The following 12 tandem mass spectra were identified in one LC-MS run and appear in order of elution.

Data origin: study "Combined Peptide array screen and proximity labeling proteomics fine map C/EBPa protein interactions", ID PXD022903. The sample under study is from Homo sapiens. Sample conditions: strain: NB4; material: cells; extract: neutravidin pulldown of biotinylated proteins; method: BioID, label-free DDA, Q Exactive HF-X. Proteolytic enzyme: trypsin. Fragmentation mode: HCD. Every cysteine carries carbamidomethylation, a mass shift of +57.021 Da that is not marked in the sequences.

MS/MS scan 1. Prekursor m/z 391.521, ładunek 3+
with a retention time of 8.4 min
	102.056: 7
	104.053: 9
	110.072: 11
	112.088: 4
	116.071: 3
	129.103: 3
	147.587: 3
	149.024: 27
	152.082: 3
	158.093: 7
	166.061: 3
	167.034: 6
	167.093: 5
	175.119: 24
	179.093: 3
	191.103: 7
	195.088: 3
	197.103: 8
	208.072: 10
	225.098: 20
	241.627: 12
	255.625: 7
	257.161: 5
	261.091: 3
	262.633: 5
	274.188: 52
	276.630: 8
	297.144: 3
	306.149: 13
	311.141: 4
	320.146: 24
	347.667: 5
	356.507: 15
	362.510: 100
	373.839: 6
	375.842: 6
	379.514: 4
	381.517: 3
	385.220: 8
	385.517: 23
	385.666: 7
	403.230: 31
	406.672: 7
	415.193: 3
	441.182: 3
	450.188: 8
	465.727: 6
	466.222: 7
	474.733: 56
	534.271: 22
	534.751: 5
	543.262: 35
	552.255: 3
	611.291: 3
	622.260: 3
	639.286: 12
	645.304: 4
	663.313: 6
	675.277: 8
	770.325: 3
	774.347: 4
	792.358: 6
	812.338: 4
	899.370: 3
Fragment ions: 175.119 (y1 +R); 274.188 (y2 +V); 403.230 (y3 +E); 534.271 (y4 +M); 663.313 (y5 +E); 792.358 (y6 +E); 474.733 (y7(2+) +R); 543.262 (y8(2+) +H); 362.510 (y8(3+)); 225.098 (b2 +SH); 191.103 (b3(2+) +R); 255.625 (b4(2+) +E); 639.286 (b5 +E); 320.146 (b5(2+)); 770.325 (b6 +M); 385.666 (b6(2+)); 899.370 (b7 +E); 450.188 (b7(2+)); 158.093 (y1-NH3); 257.161 (y2-NH3); 385.220 (y3-H2O); 645.304 (y5-H2O); 774.347 (y6-H2O); 465.727 (y7-H2O(2+)); 466.222 (y7-NH3(2+)); 534.751 (y8-NH3(2+)); 622.260 (b5-NH3); 311.141 (b5-H2O(2+)); 441.182 (b7-H2O(2+)); 197.103 (a2); 611.291 (a5); 385.517 (precursor-H2O(3+)); 261.091 (EM internal); 415.193 (REE internal); 552.255 (HREE internal); 102.056 (immonium E); 104.053 (immonium M); 110.072 (immonium H); 112.088 (immonium R-NH3)
Best hit: SHREEMEVR
Assignment confidence: very high, 99%
Formula: C46H77N17O17S; Bond coverage: 8 of 8; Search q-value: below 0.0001; Protein match: Core-binding factor subunit beta (CBFB, Q13951); Position in protein: 159-167

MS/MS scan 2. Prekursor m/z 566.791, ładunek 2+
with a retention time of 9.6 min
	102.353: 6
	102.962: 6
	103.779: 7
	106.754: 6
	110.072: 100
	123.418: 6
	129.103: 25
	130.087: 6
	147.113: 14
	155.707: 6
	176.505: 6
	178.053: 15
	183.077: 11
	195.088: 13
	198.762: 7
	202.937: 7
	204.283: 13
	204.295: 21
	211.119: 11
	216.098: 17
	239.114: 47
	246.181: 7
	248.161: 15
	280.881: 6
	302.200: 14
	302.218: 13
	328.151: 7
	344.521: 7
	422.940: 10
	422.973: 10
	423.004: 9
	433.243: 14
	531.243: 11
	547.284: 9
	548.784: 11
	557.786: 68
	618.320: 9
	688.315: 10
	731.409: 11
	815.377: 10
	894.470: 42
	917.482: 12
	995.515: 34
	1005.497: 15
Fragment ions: 147.113 (y1 +K); 248.161 (y2 +T); 433.243 (y4 +GQ); 547.284 (y5 +N); 618.320 (y6 +A); 731.409 (y7 +L); 894.470 (y8 +Y); 995.515 (y9 +T); 239.114 (b2 +HT); 129.103 (y1-H2O); 130.087 (y1-NH3); 211.119 (a2); 557.786 (precursor-H2O(2+)); 110.072 (immonium H)
Best hit: HTYLANGQTK
Assignment confidence: very high, 99%
Formula: C49H77N15O16; Bond coverage: 8 of 9; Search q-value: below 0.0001; Protein match: Thioredoxin-interacting protein (TXNIP, Q9H3M7); Position in protein: 219-228

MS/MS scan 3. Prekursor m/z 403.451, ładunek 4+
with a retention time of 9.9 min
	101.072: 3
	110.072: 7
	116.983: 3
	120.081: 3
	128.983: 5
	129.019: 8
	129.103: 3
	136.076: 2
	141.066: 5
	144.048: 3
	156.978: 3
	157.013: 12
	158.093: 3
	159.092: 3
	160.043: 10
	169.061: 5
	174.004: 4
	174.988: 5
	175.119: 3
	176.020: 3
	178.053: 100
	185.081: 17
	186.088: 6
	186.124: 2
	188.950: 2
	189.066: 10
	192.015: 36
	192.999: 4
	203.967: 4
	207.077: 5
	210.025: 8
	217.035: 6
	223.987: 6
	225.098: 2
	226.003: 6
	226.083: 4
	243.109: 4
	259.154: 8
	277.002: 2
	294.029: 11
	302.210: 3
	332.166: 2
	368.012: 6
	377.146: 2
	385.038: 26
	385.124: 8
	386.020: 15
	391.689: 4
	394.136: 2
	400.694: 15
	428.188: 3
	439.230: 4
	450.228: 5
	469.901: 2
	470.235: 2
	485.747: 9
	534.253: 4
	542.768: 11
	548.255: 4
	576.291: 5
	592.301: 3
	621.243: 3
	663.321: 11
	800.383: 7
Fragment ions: 175.119 (y1 +R); 439.230 (y3 +YT); 576.291 (y4 +H); 663.321 (y5 +S); 332.166 (y5(2+)); 800.383 (y6 +H); 400.694 (y6(2+)); 450.228 (y7(2+) +V); 485.747 (y8(2+) +A); 542.768 (y9(2+) +N); 592.301 (y10(2+) +V); 186.088 (b2 +AN); 428.188 (b4 +QN); 391.689 (y6-H2O(2+)); 534.253 (y9-NH3(2+)); 169.061 (b2-NH3); 158.093 (a2); 101.072 (immonium Q); 110.072 (immonium H); 136.076 (immonium Y)
Best hit: ANQNVNAVHSHYTR
Assignment confidence: very high, 99%
Formula: C67H103N25O22; Bond coverage: 10 of 13; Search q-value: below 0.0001; Protein match: Probable JmjC domain-containing histone demethylation protein 2C (JMJD1C, Q15652); Position in protein: 266-279

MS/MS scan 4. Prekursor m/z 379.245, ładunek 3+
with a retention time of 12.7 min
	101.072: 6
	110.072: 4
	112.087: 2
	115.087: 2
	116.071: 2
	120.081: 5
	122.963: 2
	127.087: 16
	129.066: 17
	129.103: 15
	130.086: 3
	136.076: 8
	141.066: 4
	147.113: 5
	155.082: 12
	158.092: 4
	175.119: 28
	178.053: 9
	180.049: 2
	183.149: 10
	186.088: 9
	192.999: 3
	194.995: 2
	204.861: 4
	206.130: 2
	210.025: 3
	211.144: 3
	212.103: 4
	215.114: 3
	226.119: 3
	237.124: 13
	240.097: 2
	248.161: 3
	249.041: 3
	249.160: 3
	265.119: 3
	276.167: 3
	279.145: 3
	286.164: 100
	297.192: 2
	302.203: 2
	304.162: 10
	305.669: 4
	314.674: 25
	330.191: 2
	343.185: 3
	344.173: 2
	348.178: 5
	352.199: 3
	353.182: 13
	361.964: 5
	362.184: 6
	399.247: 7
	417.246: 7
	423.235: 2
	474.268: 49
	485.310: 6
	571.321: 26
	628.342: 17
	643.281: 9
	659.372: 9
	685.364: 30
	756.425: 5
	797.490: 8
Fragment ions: 147.113 (y1 +K); 485.310 (y4 +PQL); 797.490 (y7 +PSK); 399.247 (y7(2+)); 129.103 (y1-H2O); 130.086 (y1-NH3); 101.072 (immonium Q)
Best hit: KPIPSKPQLK
Assignment confidence: high, 90%
Formula: C53H94N14O13; Bond coverage: 3 of 9; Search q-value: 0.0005; Protein match: Msx2-interacting protein (SPEN, Q96T58); Position in protein: 1105-1114

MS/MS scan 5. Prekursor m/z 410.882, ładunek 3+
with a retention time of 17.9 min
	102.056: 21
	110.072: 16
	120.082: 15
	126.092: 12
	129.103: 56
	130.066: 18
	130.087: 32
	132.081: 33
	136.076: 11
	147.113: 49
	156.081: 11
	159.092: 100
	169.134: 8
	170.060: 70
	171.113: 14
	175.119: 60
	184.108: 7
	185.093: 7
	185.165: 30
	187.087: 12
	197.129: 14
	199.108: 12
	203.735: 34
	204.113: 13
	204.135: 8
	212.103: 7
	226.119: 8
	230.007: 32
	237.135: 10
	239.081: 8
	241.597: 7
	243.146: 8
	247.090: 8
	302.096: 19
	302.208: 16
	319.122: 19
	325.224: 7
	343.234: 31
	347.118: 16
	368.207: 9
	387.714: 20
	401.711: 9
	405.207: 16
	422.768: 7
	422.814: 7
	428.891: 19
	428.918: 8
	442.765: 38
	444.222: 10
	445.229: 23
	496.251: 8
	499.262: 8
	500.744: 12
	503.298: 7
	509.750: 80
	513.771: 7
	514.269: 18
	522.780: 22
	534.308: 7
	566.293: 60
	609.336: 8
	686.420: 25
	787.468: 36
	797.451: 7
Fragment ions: 147.113 (y1 +K); 343.234 (y3 +PV); 686.420 (y6 +TNK); 787.468 (y7 +T); 442.765 (y8(2+) +P); 522.780 (y9(2+) +C); 347.118 (b2 +WC); 129.103 (y1-H2O); 130.087 (y1-NH3); 325.224 (y3-H2O); 513.771 (y9-H2O(2+)); 514.269 (y9-NH3(2+)); 319.122 (a2); 405.207 (precursor-NH3(3+)); 159.092 (immonium W)
Best hit: WCPTTNKPVK
Assignment confidence: very high, 99%
Formula: C55H87N15O15S; Bond coverage: 6 of 9; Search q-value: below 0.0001; Protein match: HMG box transcription factor BBX (BBX, Q8WY36); Position in protein: 149-158

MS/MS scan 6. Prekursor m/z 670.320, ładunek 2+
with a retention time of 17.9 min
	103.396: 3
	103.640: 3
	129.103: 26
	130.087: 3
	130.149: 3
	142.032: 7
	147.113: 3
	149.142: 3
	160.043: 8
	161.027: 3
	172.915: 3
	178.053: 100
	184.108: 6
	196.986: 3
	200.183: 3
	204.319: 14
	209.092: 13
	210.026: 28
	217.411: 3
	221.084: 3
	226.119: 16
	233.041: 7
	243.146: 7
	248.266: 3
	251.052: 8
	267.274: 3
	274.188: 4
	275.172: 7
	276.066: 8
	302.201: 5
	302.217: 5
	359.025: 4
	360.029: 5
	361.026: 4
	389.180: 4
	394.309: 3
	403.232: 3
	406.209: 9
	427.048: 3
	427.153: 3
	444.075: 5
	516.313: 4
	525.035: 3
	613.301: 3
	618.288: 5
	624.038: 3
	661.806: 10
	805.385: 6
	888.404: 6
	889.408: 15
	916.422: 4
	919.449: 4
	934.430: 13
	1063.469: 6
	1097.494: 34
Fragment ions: 147.113 (y1 +K); 275.172 (y3 +GA); 403.232 (y4 +Q); 516.313 (y5 +L); 805.385 (y7 +CE); 934.430 (y8 +E); 1097.494 (y9 +Y); 613.301 (y10(2+) +K); 243.146 (b2 +NK); 406.209 (b3 +Y); 129.103 (y1-H2O); 130.087 (y1-NH3); 916.422 (y8-H2O); 226.119 (b2-NH3); 389.180 (b3-NH3); 661.806 (precursor-NH3(2+))
Best hit: NKYECELQGAK
Assignment confidence: very high, 99%
Formula: C56H90N16O20S; Bond coverage: 8 of 10; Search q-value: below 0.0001; Protein match: Breast cancer metastasis-suppressor 1 (BRMS1, Q9HCU9); Position in protein: 132-142

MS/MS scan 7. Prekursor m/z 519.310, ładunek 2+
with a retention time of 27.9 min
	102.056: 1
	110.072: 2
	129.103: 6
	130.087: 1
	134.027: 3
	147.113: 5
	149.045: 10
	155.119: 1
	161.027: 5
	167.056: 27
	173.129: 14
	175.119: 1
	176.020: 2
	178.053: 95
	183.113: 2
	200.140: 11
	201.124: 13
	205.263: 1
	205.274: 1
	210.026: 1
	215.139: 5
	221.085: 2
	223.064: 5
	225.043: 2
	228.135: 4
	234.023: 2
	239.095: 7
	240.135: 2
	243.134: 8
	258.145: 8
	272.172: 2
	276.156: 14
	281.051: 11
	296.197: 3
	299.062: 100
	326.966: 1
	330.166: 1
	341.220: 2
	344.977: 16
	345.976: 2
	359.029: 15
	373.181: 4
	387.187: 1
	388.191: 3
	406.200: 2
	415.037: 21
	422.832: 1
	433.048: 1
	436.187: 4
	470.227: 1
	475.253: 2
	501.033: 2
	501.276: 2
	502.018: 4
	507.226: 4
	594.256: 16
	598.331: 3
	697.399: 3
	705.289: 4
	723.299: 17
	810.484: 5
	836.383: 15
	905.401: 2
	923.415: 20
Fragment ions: 147.113 (y1 +K); 598.331 (y5); 697.399 (y6 +V); 810.484 (y7 +L); 228.135 (b2 +NI); 341.220 (b3 +L); 129.103 (y1-H2O); 130.087 (y1-NH3); 200.140 (a2); 110.072 (immonium H)
Best hit: NILVHSLNK
Assignment confidence: high, 90%
Formula: C46H80N14O13; Bond coverage: 4 of 8; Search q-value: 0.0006; Protein match: Protein strawberry notch homolog 1 (SBNO1, A3KN83); Position in protein: 370-378
Looks chimeric with: ISIESACEK, charge 2, m/z 518.75; its peaks: 201.124 (b2); 276.156 (y2); 436.187 (y3); 507.226 (y4); 594.256 (y5); 723.299 (y6); 836.383 (y7); 923.415 (y8)

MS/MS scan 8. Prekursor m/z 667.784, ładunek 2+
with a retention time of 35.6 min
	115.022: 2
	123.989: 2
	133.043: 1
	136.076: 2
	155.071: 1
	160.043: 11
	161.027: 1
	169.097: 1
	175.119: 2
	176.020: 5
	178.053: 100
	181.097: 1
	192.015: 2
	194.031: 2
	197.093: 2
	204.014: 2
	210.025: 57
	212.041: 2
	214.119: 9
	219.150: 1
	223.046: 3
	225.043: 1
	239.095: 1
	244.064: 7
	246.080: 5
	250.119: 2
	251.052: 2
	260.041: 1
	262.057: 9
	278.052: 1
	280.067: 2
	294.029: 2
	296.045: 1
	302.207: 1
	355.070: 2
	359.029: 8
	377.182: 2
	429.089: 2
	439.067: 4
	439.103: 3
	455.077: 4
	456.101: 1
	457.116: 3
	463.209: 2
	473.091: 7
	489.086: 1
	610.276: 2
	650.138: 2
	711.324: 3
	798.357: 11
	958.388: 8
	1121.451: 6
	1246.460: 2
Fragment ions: 175.119 (y1 +R); 463.209 (y3 +CQ); 610.276 (y4 +F); 711.324 (y5 +T); 798.357 (y6 +S); 958.388 (y7 +C); 1121.451 (y8 +Y); 214.119 (b2 +VN); 377.182 (b3 +Y); 197.093 (b2-NH3); 133.043 (immonium C(cam)); 136.076 (immonium Y)
Best hit: VNYCSTFCQR
Assignment confidence: very high, 99%
Formula: C55H83N17O18S2; Bond coverage: 7 of 9; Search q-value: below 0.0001; Protein match: Deformed epidermal autoregulatory factor 1 homolog (DEAF1, O75398); Position in protein: 521-530

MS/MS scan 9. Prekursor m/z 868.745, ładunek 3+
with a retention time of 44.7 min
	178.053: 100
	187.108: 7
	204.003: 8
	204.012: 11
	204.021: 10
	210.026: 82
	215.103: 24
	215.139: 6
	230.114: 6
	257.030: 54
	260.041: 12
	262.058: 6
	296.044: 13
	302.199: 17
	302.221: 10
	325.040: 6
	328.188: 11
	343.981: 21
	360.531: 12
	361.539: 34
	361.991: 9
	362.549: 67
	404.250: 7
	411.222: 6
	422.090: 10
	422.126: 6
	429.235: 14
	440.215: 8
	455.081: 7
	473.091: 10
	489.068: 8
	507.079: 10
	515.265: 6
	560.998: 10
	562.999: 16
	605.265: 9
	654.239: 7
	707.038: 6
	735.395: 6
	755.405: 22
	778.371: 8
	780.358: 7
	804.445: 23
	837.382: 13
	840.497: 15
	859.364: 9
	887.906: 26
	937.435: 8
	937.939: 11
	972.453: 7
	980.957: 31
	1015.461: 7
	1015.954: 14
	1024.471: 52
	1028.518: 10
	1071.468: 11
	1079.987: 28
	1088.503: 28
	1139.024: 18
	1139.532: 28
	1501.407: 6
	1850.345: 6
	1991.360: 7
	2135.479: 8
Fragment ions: 404.250 (y3 +KEK); 778.371 (y6 +NME); 1028.518 (y8 +HL); 780.358 (y14(2+)); 837.382 (y15(2+) +N); 887.906 (y16(2+) +T); 937.435 (y17(2+) +V); 980.957 (y18(2+) +S); 1024.471 (y19(2+) +S); 1088.503 (y20(2+) +Q); 1139.024 (y21(2+) +T); 215.103 (b2 +VD); 328.188 (b3 +L); 429.235 (b4 +T); 1015.461 (y19-H2O(2+)); 1015.954 (y19-NH3(2+)); 1079.987 (y20-NH3(2+)); 411.222 (b4-H2O); 187.108 (a2); 937.939 (y17(2+) iso1); 1139.532 (y21(2+) iso1)
Best hit: VDLTQSSVTNASSGNDHLNMEKEK
Assignment confidence: very high, 99%
Formula: C105H174N32O43S; Bond coverage: 12 of 23; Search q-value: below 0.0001; Protein match: Probable JmjC domain-containing histone demethylation protein 2C (JMJD1C, Q15652); Position in protein: 572-595

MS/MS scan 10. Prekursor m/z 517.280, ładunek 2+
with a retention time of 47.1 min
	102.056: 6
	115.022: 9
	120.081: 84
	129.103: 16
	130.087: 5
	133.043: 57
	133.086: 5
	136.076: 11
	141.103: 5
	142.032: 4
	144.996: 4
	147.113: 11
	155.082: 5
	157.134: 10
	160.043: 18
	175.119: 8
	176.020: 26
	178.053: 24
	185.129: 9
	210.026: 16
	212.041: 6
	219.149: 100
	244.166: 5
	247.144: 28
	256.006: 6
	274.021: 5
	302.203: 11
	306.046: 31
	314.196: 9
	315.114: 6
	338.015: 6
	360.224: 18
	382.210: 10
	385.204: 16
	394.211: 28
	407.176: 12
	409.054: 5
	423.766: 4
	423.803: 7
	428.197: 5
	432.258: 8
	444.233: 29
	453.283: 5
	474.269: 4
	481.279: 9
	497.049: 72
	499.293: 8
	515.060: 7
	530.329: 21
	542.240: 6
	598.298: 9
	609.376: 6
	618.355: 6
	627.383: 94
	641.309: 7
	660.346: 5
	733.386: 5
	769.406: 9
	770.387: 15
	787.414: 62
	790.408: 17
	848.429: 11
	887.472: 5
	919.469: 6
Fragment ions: 147.113 (y1 +K); 360.224 (y3 +NV); 530.329 (y5 +GI); 627.383 (y6 +P); 314.196 (y6(2+)); 787.414 (y7 +C); 394.211 (y7(2+)); 247.144 (b2 +FV); 407.176 (b3 +C); 129.103 (y1-H2O); 130.087 (y1-NH3); 770.387 (y7-NH3); 219.149 (a2); 155.082 (PG internal); 315.114 (CPG internal); 382.210 (PGIN internal); 428.197 (CPGI internal); 481.279 (PGINV internal); 120.081 (immonium F); 133.043 (immonium C(cam))
Best hit: FVCPGINVK
Assignment confidence: very high, 99%
Formula: C47H76N12O12S; Bond coverage: 5 of 8; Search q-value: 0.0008

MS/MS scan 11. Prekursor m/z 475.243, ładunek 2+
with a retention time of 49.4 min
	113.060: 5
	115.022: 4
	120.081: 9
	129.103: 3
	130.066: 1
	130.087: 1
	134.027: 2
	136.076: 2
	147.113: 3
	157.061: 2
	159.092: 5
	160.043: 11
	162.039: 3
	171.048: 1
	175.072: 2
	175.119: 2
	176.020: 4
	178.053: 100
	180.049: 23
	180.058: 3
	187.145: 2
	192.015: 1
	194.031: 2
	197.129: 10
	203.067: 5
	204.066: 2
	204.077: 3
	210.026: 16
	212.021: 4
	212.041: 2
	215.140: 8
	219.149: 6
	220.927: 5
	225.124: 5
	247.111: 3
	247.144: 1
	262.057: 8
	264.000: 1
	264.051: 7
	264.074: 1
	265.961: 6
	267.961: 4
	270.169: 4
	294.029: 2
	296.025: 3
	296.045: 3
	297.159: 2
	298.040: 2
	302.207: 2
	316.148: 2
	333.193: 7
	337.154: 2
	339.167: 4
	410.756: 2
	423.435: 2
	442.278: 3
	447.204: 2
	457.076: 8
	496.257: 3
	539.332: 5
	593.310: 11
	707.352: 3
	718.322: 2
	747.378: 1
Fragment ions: 147.113 (y1 +K); 333.193 (y2 +W); 496.257 (y3 +Y); 593.310 (y4 +P); 297.159 (y4(2+)); 707.352 (y5 +N); 129.103 (y1-H2O); 130.087 (y1-NH3); 225.124 (b2-H2O); 339.167 (b3-H2O); 215.140 (a2); 136.076 (immonium Y); 159.092 (immonium W)
Best hit: ELNPYWK
Assignment confidence: high, 90%
Formula: C46H64N10O12; Bond coverage: 5 of 6; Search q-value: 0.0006; Protein match: CWF19-like protein 2 (CWF19L2, Q2TBE0); Position in protein: 197-203

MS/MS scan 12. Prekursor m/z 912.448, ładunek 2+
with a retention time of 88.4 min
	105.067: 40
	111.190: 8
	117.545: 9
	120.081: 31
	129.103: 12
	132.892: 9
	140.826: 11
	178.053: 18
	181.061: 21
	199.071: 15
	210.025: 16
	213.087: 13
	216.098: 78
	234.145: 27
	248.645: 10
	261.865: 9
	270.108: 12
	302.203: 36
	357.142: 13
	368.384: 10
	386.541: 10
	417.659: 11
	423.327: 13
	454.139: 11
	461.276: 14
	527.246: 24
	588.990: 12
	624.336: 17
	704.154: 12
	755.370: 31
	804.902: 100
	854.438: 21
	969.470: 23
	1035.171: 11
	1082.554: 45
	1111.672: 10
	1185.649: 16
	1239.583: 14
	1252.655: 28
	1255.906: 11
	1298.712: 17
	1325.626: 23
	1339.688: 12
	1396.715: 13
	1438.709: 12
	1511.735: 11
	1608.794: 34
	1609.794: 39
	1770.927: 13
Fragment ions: 234.145 (y2 +SK); 461.276 (y4 +QV); 624.336 (y5 +Y); 755.370 (y6 +M); 854.438 (y7 +V); 969.470 (y8 +D); 1082.554 (y9 +L); 1252.655 (y11 +GL); 1339.688 (y12 +S); 1396.715 (y13 +G); 1511.735 (y14 +D); 1608.794 (y15 +P); 804.902 (y15(2+)); 216.098 (b2 +SQ); 129.103 (y1-H2O); 199.071 (b2-NH3); 213.087 (PD internal); 270.108 (PDG internal); 357.142 (PDGS internal); 527.246 (PDGSGL internal); 1609.794 (y15 iso1)
Best hit: SQPDGSGLLDVMYQVSK
Assignment confidence: very high, 99%
Formula: C78H126N20O28S; Bond coverage: 12 of 16; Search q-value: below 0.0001; Protein match: Ligand-dependent nuclear receptor corepressor-like protein (LCORL, Q8N3X6); Position in protein: 425-441